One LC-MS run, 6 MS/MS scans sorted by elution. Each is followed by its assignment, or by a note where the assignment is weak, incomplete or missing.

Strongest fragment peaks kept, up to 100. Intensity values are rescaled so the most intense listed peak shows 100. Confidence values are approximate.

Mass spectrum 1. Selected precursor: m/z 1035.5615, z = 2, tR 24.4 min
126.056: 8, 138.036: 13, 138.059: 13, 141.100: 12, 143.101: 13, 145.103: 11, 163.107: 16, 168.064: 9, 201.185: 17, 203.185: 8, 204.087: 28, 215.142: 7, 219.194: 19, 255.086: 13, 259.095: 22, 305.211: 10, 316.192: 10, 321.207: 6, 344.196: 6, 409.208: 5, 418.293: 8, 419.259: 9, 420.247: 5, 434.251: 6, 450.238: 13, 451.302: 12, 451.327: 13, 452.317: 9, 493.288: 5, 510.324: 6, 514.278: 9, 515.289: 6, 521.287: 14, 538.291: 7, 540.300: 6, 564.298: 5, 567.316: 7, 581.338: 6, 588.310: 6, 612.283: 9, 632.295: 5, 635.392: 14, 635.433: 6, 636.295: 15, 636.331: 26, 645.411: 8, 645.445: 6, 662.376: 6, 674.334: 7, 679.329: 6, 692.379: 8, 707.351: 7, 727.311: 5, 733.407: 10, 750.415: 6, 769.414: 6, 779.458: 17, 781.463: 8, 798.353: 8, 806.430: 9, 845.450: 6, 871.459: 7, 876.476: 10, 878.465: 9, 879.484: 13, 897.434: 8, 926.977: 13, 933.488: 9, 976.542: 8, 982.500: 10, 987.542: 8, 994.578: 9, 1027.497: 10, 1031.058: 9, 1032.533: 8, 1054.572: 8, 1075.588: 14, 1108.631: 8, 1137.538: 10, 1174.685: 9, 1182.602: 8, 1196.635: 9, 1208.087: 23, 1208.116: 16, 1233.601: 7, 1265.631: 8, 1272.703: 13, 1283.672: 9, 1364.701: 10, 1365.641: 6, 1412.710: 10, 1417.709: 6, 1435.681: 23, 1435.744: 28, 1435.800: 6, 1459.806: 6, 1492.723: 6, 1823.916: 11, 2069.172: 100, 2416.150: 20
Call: (+304.21)-EEVAEITPFDPSK(+304.21)
How sure: tentative
Peak assignments:
mz,ion
1435.744,b10
635.392,y3
451.327,y1
879.484,y5-H2O
733.407,b4
976.542,y6-H2O
750.415,y4
1417.709,b10-H2O
434.251,b1
662.376,b3

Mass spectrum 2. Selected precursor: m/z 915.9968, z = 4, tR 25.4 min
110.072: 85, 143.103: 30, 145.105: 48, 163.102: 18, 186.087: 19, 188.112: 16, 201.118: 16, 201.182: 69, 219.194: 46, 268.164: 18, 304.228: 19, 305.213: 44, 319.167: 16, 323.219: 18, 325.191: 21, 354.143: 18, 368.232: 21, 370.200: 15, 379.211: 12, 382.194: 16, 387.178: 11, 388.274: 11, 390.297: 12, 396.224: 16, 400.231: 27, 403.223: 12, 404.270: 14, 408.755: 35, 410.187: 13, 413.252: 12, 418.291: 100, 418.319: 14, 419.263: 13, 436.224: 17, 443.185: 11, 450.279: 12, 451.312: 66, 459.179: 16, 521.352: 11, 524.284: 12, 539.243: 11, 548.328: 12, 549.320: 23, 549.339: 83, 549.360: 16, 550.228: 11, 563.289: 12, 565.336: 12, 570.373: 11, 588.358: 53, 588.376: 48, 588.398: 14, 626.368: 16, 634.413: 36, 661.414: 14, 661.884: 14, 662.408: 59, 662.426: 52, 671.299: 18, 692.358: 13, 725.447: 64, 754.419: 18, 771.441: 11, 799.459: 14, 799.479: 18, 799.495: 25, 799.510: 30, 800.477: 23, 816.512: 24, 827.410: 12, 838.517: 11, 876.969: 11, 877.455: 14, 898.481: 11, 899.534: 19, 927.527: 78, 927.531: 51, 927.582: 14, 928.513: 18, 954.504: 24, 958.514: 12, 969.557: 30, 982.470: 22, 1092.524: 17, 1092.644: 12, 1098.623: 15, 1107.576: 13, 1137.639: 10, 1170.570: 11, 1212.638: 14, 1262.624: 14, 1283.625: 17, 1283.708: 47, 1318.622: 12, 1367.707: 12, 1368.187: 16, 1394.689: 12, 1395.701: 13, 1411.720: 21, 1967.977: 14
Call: (+304.21)-IMIHQPLGGAQGGQTDIDIQANEMLHHK(+304.21)
How sure: confident
Peak assignments:
mz,ion
418.291,b1
110.072,imm. H
549.339,b2
451.312,y1
725.447,y3
662.426,b3
927.531,b5
588.376,y2
1283.708,y8
305.213,cleaved tag
969.557,y5
1411.720,y9
186.087,GGA internal
268.164,PLG internal
799.479,b4
754.419,b12 2+
396.224,QPLG internal
626.368,b9 2+
1098.623,y6
1212.638,y7
1262.624,y21 2+
661.884,b10 2+
1395.701,y9-NH3 M+1
390.297,a1
1394.689,y9-NH3
524.284,PLGGAQ internal
1367.707,y23 2+
521.352,a2
838.517,y4
443.185,QANE internal
876.969,y12 2+

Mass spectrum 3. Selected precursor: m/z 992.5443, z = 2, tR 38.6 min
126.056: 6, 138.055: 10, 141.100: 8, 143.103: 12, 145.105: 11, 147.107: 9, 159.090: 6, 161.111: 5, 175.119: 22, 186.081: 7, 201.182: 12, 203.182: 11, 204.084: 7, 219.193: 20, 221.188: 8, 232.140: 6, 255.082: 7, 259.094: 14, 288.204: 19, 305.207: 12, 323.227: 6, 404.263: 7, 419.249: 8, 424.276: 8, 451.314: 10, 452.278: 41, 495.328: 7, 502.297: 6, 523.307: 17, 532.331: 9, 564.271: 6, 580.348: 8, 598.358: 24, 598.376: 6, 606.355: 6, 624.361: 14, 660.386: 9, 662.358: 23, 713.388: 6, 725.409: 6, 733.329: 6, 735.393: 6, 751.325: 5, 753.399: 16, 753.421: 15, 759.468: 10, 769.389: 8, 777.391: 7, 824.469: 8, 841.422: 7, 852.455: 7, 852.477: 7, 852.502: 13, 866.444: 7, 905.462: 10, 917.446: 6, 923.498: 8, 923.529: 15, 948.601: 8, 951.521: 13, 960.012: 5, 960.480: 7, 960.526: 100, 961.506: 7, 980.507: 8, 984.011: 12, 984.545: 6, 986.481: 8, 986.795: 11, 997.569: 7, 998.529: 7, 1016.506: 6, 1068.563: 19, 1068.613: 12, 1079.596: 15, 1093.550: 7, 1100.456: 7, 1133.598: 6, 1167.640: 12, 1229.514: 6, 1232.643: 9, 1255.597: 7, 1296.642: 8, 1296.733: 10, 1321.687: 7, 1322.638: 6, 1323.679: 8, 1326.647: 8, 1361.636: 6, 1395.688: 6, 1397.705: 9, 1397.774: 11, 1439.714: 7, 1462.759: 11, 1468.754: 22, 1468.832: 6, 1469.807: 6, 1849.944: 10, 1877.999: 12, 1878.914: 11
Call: (+304.21)-FATEVAGVQDLGM(+15.99)LGR
How sure: confident
Peak assignments:
mz,ion
960.526,precursor-CH4SO 2+
452.278,b1
662.358,y6
175.119,y1
753.399,b4
1079.596,b8
923.529,b6
624.361,b3
1167.640,y12-CH4SO
984.011,precursor-NH3 2+
905.462,y8
495.328,a2
852.477,b5
777.391,y7
725.409,a4
232.140,y2
735.393,b4-H2O
606.355,b3-H2O
713.388,y7-CH4SO

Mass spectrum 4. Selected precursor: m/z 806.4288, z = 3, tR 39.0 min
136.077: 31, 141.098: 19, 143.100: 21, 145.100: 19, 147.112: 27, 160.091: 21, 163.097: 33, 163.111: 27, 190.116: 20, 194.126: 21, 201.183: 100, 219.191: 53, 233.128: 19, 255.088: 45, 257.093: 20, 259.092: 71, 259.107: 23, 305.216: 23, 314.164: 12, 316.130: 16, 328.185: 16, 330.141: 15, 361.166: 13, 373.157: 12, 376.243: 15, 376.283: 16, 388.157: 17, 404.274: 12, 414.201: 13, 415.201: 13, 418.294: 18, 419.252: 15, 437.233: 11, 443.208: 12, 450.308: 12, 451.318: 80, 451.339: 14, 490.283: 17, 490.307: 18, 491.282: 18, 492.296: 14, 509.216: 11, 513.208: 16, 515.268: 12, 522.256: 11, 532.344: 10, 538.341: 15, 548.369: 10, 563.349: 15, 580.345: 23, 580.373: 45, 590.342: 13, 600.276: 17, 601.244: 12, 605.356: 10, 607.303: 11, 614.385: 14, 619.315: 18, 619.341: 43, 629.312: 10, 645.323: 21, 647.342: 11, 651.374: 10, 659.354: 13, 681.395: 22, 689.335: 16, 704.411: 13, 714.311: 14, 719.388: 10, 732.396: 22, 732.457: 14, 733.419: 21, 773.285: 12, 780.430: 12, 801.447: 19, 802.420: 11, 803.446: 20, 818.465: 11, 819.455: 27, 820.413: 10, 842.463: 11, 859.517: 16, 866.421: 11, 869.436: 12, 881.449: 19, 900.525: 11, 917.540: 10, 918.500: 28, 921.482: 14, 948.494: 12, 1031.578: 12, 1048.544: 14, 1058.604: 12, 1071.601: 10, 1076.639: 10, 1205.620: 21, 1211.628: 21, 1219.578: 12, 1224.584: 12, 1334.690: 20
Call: (+304.21)-ANEISVSAEEEFNIEK(+304.21)
How sure: fairly confident
Peak assignments:
mz,ion
451.318,y1
619.341,b3
819.455,b5
305.216,cleaved tag
1205.620,b9
1334.690,b10
801.447,b5-H2O
376.243,b1
900.525,b6-H2O
802.420,b5-NH3

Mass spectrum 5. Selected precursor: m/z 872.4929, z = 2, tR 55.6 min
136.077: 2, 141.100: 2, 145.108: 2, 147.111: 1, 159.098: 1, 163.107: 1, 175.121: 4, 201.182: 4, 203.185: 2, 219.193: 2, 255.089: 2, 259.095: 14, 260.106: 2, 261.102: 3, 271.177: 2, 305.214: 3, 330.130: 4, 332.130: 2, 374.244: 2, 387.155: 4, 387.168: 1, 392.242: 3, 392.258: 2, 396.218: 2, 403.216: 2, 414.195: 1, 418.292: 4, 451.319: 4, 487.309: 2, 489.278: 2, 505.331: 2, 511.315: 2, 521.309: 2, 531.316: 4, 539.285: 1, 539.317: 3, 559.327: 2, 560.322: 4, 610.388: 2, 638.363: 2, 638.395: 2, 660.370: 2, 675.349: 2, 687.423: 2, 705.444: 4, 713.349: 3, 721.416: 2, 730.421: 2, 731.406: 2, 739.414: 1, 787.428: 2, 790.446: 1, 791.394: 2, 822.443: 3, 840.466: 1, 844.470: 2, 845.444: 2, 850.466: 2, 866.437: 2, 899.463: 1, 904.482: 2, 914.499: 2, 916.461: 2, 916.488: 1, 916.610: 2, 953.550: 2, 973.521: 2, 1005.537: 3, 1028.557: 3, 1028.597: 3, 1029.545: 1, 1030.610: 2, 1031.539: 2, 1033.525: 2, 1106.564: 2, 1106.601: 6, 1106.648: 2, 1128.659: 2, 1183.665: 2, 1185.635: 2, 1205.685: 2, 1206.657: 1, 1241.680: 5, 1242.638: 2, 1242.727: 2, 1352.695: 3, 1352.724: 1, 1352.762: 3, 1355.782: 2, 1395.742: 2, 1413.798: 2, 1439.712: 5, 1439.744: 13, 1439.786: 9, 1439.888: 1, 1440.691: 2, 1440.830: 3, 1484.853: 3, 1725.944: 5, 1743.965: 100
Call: (+304.21)-SFVTTLMEAATLR
How sure: fairly confident
Peak assignments:
mz,ion
1106.601,y10
175.121,y1
531.316,y5
392.242,b1
305.214,cleaved tag
539.317,b2
1005.537,y9
791.394,y7
904.482,y8
521.309,b2-H2O
953.550,b6
660.370,y6
511.315,a2
610.388,a3
271.177,y2-NH3
721.416,b4-H2O
739.414,b4
840.466,b5
1352.724,y12

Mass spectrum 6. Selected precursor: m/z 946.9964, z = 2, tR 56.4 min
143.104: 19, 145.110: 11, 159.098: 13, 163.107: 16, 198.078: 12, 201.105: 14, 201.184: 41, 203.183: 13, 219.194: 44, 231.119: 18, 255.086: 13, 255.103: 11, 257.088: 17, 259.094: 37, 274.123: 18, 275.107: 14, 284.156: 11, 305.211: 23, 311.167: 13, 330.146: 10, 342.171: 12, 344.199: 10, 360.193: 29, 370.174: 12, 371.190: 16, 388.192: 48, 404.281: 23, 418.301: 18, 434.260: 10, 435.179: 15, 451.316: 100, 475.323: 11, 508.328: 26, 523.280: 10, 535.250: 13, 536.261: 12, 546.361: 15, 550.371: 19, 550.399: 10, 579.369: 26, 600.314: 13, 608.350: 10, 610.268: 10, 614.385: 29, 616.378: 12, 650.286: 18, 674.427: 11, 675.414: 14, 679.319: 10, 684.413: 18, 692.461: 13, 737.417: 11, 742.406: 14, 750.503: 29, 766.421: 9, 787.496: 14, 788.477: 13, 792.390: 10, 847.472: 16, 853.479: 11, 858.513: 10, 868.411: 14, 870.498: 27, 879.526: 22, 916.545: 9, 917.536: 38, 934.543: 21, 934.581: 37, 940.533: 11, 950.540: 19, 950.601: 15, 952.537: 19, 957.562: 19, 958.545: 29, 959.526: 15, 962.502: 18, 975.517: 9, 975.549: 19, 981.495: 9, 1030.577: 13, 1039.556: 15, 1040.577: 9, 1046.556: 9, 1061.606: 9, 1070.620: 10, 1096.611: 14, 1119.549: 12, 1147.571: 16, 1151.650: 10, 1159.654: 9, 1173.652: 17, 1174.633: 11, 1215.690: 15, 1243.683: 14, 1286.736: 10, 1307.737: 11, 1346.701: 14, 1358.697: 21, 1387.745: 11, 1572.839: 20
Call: no reliable match

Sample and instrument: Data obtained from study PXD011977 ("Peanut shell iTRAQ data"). The sample was obtained from Arachis hypogaea. Experimental condition: run type: fraction series; material: shell; extract: high-pH reversed-phase peptide fraction; itraq channels: mixed treatment conditions. Proteins were proteolysed with trypsin. Tandem mass spectra were obtained on TripleTOF 5600.